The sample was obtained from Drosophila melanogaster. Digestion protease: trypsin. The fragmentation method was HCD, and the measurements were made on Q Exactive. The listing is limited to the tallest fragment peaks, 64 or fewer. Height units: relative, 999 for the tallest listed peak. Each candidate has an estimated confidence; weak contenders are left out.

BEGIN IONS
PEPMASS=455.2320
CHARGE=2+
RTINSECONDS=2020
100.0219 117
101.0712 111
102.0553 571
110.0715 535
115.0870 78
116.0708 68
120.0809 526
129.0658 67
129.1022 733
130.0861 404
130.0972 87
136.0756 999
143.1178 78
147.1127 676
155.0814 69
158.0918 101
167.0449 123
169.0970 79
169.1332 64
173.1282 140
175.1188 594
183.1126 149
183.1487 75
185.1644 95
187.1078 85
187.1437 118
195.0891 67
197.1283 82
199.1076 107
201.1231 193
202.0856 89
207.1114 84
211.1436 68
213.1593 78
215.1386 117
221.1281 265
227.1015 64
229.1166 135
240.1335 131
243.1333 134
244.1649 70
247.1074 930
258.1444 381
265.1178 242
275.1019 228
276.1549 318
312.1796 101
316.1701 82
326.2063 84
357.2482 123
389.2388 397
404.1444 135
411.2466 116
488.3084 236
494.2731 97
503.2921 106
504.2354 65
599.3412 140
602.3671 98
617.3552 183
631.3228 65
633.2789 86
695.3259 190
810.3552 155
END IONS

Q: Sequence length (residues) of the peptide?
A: 7 amino acid residues.

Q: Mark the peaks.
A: {"102.0553": "a1", "129.1022": "y1-H2O", "130.0861": "y1-NH3", "136.0756": "Y immonium", "147.1127": "y1", "258.1444": "y2-H2O", "265.1178": "a2", "275.1019": "b2-H2O", "276.1549": "y2", "389.2388": "y3", "404.1444": "b3-H2O", "488.3084": "y4", "599.3412": "y5-H2O", "617.3552": "y5"}

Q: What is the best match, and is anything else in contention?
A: EYEVLEK, 99%

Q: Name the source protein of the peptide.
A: Tubulin-specific chaperone A (Tbca, Q9V9U7), residues 74 to 80.

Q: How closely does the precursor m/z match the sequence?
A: Theoretical m/z = 455.2318, thus error = +0.4 ppm.

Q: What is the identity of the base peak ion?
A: m/z 136.0756 corresponds to Y immonium, i.e. the immonium ion of tyrosine.

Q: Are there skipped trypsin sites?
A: The peptide contains none.